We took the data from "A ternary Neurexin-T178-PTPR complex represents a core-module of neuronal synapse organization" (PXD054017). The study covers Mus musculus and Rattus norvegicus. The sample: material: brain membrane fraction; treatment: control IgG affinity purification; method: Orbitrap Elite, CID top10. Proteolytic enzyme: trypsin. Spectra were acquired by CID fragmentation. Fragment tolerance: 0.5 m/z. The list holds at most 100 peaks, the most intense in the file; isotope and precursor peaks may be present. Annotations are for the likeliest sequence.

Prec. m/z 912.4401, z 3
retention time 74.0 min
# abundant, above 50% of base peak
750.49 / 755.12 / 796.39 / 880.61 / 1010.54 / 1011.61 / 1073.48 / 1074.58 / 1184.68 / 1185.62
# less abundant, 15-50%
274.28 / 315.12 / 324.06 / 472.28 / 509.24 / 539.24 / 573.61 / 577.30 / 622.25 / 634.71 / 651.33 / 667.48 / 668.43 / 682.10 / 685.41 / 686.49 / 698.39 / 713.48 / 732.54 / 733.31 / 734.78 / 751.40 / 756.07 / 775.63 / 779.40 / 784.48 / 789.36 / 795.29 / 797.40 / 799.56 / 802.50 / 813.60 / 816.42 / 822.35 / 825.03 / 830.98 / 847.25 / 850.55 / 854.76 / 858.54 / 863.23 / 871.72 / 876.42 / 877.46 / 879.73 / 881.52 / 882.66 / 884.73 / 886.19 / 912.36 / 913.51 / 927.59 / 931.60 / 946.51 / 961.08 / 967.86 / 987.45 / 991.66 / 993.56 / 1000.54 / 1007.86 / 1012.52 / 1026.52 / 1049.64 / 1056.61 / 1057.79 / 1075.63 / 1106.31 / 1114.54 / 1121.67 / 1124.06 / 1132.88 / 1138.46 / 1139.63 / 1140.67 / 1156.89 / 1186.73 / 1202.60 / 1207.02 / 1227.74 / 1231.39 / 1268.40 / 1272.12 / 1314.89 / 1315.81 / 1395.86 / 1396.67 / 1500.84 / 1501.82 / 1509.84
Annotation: none made
Best match: no reliable match
Neutral mass: 2734.298 Da